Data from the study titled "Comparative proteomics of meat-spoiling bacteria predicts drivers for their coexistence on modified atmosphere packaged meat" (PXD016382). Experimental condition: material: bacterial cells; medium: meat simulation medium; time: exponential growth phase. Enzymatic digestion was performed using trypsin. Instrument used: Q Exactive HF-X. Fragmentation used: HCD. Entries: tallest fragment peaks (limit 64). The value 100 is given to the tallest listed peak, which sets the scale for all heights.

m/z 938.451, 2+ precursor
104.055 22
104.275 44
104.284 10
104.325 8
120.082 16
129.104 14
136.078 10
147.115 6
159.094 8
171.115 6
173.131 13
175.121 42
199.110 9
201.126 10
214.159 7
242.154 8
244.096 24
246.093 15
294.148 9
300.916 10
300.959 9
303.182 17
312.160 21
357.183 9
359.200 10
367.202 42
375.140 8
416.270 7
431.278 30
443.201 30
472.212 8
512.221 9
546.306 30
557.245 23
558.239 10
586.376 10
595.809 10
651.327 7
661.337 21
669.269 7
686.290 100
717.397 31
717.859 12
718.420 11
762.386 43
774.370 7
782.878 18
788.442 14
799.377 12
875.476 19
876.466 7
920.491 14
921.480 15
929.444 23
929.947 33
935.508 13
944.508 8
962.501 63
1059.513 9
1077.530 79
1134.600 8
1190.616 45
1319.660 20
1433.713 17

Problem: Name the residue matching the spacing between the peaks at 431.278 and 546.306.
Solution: The observed gap, 115.028, agrees with the residue mass of aspartate (D), 115.027.

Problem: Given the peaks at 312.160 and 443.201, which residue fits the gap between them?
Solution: The gap amounts to 131.041; the matching residue is methionine (M) at residue mass 131.040.

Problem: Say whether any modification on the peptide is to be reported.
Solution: Yes, this peptide carries cyclisation to pyroglutamate on the N-terminus.

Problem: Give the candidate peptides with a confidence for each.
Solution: [-17.0265]-QSLMNELDSLTDDKQR
Confidence in the match: high, 99%

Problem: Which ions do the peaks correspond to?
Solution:
| m/z | ion |
|---|---|
| 175.121 | y1 |
| 303.182 | y2 |
| 431.278 | y3 |
| 546.306 | y4 |
| 661.337 | y5 |
| 762.386 | y6 |
| 875.476 | y7 |
| 962.501 | y8 |
| 1077.530 | y9 |
| 1190.616 | y10 |
| 595.809 | y10++ |
| 1319.660 | y11 |
| 1433.713 | y12 |
| 782.878 | y13++ |
| 312.160 | b3 |
| 443.201 | b4 |
| 557.245 | b5 |
| 686.290 | b6 |
| 799.377 | b7 |
| 1059.513 | y9-H2O |
| 651.327 | y11-H2O++ |
| 774.370 | y13-NH3++ |
| 294.148 | b3-H2O |
| 669.269 | b6-NH3 |
| 929.444 | precursor-H2O++ |
| 929.947 | precursor-NH3++ |
| 173.131 | SL-CO internal |
| 201.126 | SL internal |
| 244.096 | NE internal |
| 246.093 | MN internal |
| 357.183 | NEL internal |
| 375.140 | MNE internal |
| 472.212 | NELD internal |
| 104.055 | imm M |

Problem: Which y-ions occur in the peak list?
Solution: y1, y2, y3, y4, y5, y6, y7, y8, y9, y10, y11, y12 and y13.

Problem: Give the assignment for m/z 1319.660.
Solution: Peak m/z 1319.660 -> y11: the last 11 residues (ELDSLTDDKQR), charge 1+.